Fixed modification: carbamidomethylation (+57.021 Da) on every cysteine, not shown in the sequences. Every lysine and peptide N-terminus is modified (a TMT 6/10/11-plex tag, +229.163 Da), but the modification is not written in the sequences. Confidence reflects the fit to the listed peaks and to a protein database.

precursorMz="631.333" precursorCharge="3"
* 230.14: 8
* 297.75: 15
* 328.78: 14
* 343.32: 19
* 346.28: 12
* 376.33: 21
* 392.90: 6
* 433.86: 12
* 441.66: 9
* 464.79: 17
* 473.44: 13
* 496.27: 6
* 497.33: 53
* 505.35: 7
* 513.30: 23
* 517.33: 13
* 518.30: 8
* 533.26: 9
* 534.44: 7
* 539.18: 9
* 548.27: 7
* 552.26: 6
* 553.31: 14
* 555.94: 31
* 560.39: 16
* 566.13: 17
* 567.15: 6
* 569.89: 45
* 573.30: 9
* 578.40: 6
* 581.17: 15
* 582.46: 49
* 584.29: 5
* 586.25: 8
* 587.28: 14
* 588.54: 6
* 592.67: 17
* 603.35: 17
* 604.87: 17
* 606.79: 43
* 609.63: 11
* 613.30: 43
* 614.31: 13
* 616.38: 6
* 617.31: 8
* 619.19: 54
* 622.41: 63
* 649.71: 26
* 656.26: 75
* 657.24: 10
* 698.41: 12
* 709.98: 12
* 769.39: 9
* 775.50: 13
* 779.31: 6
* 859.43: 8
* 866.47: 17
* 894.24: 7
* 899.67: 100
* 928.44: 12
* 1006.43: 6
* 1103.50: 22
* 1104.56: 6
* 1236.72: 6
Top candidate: LPGPPPAS[Phospho]PIPTEGPR
Match confidence: 0.99
Runners-up: nothing close
Mods: phosphorylation on S8
Calculated monoisotopic mass: 1890.9808 Da
Bond coverage: 6 of 15
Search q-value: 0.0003
Taxon: Homo sapiens
Neutral mass: 1890.977 Da
Peak labels: 328.78 -> y6++, 343.32 -> b1, 433.86 -> y8++, 464.79 -> b8-H3PO4++, 497.33 -> b3, 513.30 -> b9-H3PO4++, 517.33 -> y9++, 552.26 -> y11-H3PO4++, 569.89 -> b10-H3PO4++, 619.19 -> b10++, 649.71 -> y12++ or y13-H3PO4++, 656.26 -> y6, 657.24 -> y6 M+1, 698.41 -> y13++, 769.39 -> y7, 775.50 -> y15++, 859.43 -> b7 or b15++, 866.47 -> y8, 928.44 -> b8-H3PO4, 1006.43 -> y10-H3PO4, 1103.50 -> y11-H3PO4, 1236.72 -> b10

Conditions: The sample under study is from Homo sapiens. Recorded for this sample: strain: HEK293T; material: cells; extract: phosphopeptide enrichment (Fe-NTA); fraction: 5. enzyme=trypsin. The instrument was Orbitrap Fusion Lumos, and the fragmentation method was CID. Expect fragment mass errors of up to 0.5 m/z.